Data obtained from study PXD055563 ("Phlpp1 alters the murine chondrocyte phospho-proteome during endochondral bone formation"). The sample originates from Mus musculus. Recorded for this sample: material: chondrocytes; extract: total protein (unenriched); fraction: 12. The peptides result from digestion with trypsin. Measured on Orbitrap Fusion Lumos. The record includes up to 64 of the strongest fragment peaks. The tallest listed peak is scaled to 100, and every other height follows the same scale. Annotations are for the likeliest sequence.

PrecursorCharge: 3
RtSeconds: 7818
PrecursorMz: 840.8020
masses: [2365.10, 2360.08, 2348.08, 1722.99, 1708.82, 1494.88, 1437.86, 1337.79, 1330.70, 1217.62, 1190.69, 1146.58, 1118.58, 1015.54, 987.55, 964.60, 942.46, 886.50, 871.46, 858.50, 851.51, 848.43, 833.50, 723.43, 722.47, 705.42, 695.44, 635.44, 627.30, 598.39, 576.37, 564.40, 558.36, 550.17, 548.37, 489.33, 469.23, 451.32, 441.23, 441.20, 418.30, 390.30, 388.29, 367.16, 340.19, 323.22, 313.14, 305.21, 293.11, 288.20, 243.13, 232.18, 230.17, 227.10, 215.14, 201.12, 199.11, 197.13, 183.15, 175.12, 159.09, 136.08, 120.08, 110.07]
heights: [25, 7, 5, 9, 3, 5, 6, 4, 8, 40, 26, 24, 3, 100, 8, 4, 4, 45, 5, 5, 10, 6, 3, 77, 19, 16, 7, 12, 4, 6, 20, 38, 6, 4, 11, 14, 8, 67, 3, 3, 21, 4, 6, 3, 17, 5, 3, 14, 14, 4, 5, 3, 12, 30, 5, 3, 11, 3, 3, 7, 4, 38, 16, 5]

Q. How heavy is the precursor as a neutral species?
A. It comes to 2519.384 Da, via (m/z − 1.00728) × 3.

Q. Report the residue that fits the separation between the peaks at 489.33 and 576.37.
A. That is a gap of 87.04, so it matches serine (S) (residue mass 87.03).

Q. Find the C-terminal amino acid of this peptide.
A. K, lysine.

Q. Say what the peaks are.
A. y1 = 451.32 | y2 = 564.40 | y3 = 635.44 | y4 = 722.47 | y5 = 851.51 | y6 = 964.60 | y8 = 1190.69 | b1 = 418.30 | b2 = 489.33 | b3 = 576.37 | b4 = 723.43 | b5 = 886.50 | b6 = 1015.54 | b7 = 1146.58 | b8 = 1217.62 | b9 = 1330.70 | y5-H2O = 833.50 | b3-H2O = 558.36 | b4-H2O = 705.42 | a1 = 390.30 | a3 = 548.37 | a4 = 695.44 | a5 = 858.50 | a6 = 987.55 | a7 = 1118.58 | int(PE-CO) = 199.11 | int(EL-CO) = 215.14 | int(PE) = 227.10 | int(EL) = 243.13 | int(YE) = 293.11 | int(IPE) = 340.19 | int(PELE) = 469.23 | int(PELESA) = 627.30 | imm(F) = 120.08 | imm(Y) = 136.08 | cleaved tag = 305.21

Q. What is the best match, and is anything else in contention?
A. (tmtpro)-LASFYEMAIPELESAIK(tmtpro)
Confidence: 99%
Alternatives: -

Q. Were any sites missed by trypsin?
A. None present.

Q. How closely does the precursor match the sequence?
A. Theory gives m/z 840.8020; the error is then 0.0 ppm.

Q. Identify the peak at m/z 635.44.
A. Peak at m/z 635.44, assigned y3: the last 3 residues (AIK), charge 1+.